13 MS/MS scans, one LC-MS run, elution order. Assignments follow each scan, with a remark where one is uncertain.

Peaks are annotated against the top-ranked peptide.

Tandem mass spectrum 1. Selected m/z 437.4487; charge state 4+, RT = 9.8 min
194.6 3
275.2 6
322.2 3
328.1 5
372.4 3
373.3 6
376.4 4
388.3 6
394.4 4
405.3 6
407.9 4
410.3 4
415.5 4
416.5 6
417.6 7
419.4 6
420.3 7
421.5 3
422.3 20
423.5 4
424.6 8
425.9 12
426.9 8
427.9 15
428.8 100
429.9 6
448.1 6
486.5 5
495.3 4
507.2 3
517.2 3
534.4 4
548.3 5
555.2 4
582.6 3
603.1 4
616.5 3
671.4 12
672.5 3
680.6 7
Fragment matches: [(275.2, "y3"), (376.4, "y7^2"), (388.3, "y4"), (495.3, "y9^2"), (671.4, "b11-H2O^2")]
Potential peptides: {"EVQYAEHTPEHIGAK plus a calcium ion in place of two protons (+37.947 Da), site not determined": 0.90}

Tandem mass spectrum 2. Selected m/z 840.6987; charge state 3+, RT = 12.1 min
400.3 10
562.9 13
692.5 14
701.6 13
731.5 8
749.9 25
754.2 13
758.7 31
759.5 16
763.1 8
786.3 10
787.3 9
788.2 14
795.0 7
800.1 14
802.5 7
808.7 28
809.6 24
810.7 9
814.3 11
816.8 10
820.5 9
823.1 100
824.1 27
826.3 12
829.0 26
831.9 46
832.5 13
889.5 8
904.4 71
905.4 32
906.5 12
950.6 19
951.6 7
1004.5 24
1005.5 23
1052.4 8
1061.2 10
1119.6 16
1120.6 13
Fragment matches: [(400.3, "b4"), (692.5, "y12-H2O^2"), (701.6, "y12^2"), (758.7, "b14^2 or y13^2"), (800.1, "b15-H2O^2"), (808.7, "b15^2"), (816.8, "y14^2"), (889.5, "b9"), (904.4, "y8"), (905.4, "y8 iso1"), (1004.5, "b10"), (1005.5, "y9"), (1061.2, "y19^2"), (1119.6, "b11"), (1120.6, "b11 iso1")]
Potential peptides: {"RGADTSSLTN(deam)DVC(cam)HTPQGSEC(cam)AR": 0.90}

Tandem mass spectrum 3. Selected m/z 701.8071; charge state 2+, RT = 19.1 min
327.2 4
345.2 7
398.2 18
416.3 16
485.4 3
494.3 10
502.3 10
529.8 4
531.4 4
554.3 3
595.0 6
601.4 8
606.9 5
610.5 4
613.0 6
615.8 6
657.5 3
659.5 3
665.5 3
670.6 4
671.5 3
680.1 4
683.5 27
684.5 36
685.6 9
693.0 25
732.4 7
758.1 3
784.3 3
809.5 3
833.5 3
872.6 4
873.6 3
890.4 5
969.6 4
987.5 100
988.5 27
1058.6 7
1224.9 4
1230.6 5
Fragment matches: [(327.2, "b4-H2O"), (345.2, "b4"), (398.2, "b5-H2O"), (416.3, "b5"), (494.3, "y9^2"), (502.3, "y4"), (529.8, "y10^2"), (601.4, "y5"), (606.9, "y12-H2O^2"), (615.8, "y12^2"), (693.0, "precursor-H2O^2"), (732.4, "y6"), (784.3, "b9-H2O"), (833.5, "y7"), (890.4, "y8"), (969.6, "y9-H2O"), (987.5, "y9"), (1058.6, "y10"), (1230.6, "y12")]
Potential peptides: {"TAGDAPGTMVSHVC(cam)": 0.99}
Termini: one end was not made by the enzyme

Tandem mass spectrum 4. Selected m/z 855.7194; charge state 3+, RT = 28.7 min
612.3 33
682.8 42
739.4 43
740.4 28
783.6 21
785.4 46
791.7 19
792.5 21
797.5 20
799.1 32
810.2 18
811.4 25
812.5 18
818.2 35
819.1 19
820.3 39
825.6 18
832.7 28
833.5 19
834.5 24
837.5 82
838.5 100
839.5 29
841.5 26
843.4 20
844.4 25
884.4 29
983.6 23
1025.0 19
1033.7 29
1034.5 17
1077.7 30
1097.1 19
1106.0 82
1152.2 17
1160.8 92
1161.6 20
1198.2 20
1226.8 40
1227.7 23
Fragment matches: [(785.4, "y6"), (799.1, "y23^3"), (818.2, "y24^3"), (841.5, "b18^2"), (843.4, "y14^2"), (884.4, "y7"), (983.6, "y8"), (1033.7, "y18^2"), (1160.8, "b23^2"), (1198.2, "y23^2"), (1226.8, "y10 or y24^2")]
Potential peptides: {"IGGGAGSGTEASNEENEVVWTHDVK and a sodium ion in place of a proton (+21.982 Da), position not fixed by the fragments": 0.40}

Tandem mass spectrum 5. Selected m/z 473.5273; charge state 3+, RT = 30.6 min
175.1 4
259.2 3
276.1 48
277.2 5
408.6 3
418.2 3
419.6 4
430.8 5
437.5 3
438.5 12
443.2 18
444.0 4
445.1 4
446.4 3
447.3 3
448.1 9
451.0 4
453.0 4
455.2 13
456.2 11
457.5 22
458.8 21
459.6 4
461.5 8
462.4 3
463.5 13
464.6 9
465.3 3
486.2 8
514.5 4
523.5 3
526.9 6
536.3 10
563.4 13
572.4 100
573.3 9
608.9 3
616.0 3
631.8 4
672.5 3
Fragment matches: [(175.1, "y1"), (276.1, "y2"), (448.1, "y4 or b4"), (486.2, "y8^2 or b8^2"), (563.4, "b10-H2O^2"), (572.4, "b10^2"), (616.0, "y10^2")]
Potential peptides: {"STVC(cam)LWGEGDTR and a calcium ion in place of two protons (+37.947 Da), position not fixed by the fragments": 0.40}

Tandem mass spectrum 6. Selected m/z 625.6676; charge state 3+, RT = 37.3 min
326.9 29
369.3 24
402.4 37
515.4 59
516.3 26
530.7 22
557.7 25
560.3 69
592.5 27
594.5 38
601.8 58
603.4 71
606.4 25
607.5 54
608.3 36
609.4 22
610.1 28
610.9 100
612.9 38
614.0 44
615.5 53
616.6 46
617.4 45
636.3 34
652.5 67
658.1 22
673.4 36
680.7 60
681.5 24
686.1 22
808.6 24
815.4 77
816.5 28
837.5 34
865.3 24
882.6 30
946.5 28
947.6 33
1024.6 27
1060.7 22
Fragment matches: [(326.9, "y5^2"), (369.3, "b3"), (402.4, "y3"), (515.4, "y4"), (516.3, "y4 iso1"), (530.7, "b9^2"), (557.7, "y9^2"), (652.5, "y5"), (680.7, "b11^2"), (815.4, "y6"), (816.5, "y6 iso1"), (946.5, "b8")]
Potential peptides: {"RLVMC(cam)TGQIYHILNR via the M+1 peak": 0.80, "RLVMC(cam)TGQ(deam)IYHILNR": 0.20}
Either deamidation, or the instrument picked a heavier isotope.

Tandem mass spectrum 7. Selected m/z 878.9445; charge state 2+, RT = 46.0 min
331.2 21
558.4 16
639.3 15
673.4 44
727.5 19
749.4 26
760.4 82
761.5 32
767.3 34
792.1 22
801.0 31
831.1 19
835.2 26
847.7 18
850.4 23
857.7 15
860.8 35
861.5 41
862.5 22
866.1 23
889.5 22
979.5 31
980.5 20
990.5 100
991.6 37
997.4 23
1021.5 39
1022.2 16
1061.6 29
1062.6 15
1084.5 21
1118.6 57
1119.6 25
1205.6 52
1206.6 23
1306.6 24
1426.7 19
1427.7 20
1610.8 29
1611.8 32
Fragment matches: [(331.2, "y3"), (558.4, "y5"), (639.3, "b6"), (673.4, "y6"), (727.5, "y14^2"), (749.4, "b8-H2O"), (760.4, "y7"), (761.5, "y7 iso1"), (767.3, "b8"), (792.1, "y15-H2O^2"), (801.0, "y15^2"), (850.4, "b9-H2O or y16^2"), (889.5, "y8"), (979.5, "b10-H2O"), (980.5, "b10-H2O iso1"), (990.5, "y9"), (991.6, "y9 iso1"), (997.4, "b10"), (1061.6, "y10"), (1062.6, "y10 iso1"), (1084.5, "b11"), (1118.6, "y11"), (1119.6, "y11 iso1"), (1205.6, "y12"), (1206.6, "y12 iso1"), (1306.6, "y13"), (1426.7, "b14"), (1427.7, "b14 iso1"), (1610.8, "b16"), (1611.8, "b16 iso1")]
Potential peptides: {"GVFFTSGATESN(deam)NIAIK": 0.85, "GVFFTSGATESNN(deam)IAIK": 0.10}
These differ only in where the modification sits.

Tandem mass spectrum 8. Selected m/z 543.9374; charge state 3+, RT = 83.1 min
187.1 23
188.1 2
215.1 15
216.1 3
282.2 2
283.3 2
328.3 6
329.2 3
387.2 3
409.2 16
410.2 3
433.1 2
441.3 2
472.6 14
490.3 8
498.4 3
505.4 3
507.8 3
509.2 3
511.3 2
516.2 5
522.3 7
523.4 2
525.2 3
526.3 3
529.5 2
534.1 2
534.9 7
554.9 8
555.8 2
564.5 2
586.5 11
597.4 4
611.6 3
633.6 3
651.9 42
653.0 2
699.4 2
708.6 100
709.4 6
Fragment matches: [(187.1, "a2"), (215.1, "b2"), (328.3, "b3"), (409.2, "y3"), (410.2, "y3 iso1"), (490.3, "b9^2"), (522.3, "y4"), (523.4, "y4 iso1"), (554.9, "b10^2"), (586.5, "y10^2"), (651.9, "y11^2"), (708.6, "y12^2")]
Potential peptides: {"DVIMAQLADEIFSR plus a sodium ion in place of a proton (+21.982 Da), site not determined": 0.40}

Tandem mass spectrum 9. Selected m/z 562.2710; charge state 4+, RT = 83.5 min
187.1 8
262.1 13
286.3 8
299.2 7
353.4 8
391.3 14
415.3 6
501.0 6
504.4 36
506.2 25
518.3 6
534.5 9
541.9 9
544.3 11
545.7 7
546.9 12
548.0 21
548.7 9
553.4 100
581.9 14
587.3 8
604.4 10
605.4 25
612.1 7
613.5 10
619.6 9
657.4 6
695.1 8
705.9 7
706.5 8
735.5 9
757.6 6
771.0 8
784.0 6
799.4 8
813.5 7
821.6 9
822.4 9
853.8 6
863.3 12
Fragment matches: [(187.1, "a2"), (262.1, "y2"), (391.3, "y3"), (504.4, "y4"), (587.3, "y5-H2O"), (605.4, "y5"), (706.5, "y6"), (735.5, "b13^2"), (771.0, "b14^2"), (821.6, "b15^2")]
Potential peptides: {"DVKQELQSFVADAATTLESR with a calcium ion in place of two protons (+37.947 Da); the site is not settled": 0.40}

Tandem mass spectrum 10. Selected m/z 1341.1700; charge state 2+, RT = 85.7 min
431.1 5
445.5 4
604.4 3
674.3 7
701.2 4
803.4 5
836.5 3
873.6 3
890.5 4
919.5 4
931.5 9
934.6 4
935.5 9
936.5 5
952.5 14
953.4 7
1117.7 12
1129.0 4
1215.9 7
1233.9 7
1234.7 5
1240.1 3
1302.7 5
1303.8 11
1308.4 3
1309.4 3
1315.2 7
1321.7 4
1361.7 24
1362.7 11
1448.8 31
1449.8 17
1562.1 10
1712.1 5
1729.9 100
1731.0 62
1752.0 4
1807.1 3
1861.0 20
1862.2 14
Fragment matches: [(431.1, "b4-NH3"), (674.3, "y5"), (803.4, "b7-H2O"), (931.5, "y8"), (934.6, "b8-H2O"), (935.5, "b8-NH3"), (936.5, "b8-NH3 iso1"), (952.5, "b8"), (953.4, "b8 iso1"), (1117.7, "y20^2"), (1233.9, "b11"), (1302.7, "b12-H2O"), (1303.8, "b12-NH3"), (1361.7, "y12"), (1362.7, "y12 iso1"), (1448.8, "y13"), (1449.8, "y13 iso1"), (1562.1, "y14"), (1712.1, "y16-H2O"), (1729.9, "y16"), (1731.0, "y16 iso1"), (1861.0, "y17"), (1862.2, "y17 iso1")]
Potential peptides: {"VNFSPIYMPALSPSMDSGIIVEWK": 0.90}
Termini: one end was not made by the enzyme

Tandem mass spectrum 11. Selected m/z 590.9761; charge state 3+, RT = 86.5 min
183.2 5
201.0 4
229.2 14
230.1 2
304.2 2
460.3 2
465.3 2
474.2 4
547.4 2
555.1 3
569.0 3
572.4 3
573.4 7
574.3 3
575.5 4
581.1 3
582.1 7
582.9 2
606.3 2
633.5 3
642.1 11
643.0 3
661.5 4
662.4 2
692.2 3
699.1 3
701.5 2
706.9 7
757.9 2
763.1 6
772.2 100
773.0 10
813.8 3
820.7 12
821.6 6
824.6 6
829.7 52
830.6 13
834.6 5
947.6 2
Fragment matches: [(229.2, "b2"), (661.5, "y5"), (772.2, "y12^2"), (820.7, "y13-H2O^2"), (824.6, "y6"), (829.7, "y13^2"), (834.6, "b7"), (947.6, "b8")]
Potential peptides: {"IDMEPLLLYSQWLK + a sodium ion in place of a proton (+21.982 Da) (site open)": 0.90}

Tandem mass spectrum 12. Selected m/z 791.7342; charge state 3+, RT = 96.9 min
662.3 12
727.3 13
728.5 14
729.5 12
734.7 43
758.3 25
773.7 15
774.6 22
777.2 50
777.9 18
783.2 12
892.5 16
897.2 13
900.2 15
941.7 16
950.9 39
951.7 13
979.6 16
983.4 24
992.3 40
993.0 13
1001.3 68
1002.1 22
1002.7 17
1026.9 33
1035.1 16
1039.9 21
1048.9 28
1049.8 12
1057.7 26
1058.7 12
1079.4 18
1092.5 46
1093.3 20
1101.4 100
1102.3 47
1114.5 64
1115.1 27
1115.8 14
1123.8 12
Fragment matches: none made
Potential peptides: none found

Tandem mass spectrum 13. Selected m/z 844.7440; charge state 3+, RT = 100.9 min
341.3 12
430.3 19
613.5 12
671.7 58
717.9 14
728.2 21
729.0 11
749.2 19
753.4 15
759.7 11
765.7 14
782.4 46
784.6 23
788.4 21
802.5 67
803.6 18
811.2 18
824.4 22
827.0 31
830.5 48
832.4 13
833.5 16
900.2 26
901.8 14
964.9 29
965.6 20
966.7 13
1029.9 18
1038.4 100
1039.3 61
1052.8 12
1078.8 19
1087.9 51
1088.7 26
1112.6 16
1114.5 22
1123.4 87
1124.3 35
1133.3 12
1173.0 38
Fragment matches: [(341.3, "b4-H2O"), (430.3, "y4"), (671.7, "b12^2"), (728.2, "b13^2"), (784.6, "b14^2"), (802.5, "y7"), (803.6, "y7 iso1"), (824.4, "y14^2"), (964.9, "y16^2"), (965.6, "y8"), (966.7, "y8 iso1"), (1038.4, "y17^2"), (1078.8, "y9 or y18-H2O^2"), (1087.9, "y18^2"), (1112.6, "b10"), (1123.4, "y19^2"), (1173.0, "y20^2")]
Potential peptides: {"TSVAVFENILNDLIYPC(cam)DVVGR with a potassium ion in place of a proton (+37.956 Da); the site is not settled": 0.90}

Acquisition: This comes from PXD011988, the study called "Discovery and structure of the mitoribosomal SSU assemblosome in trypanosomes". The sample analysed here came from Trypanosoma brucei brucei TREU927. The proteins had been digested by trypsin. Analysis was carried out on LTQ Orbitrap Elite. Fragments were measured at unit resolution, so match them within 0.5 m/z.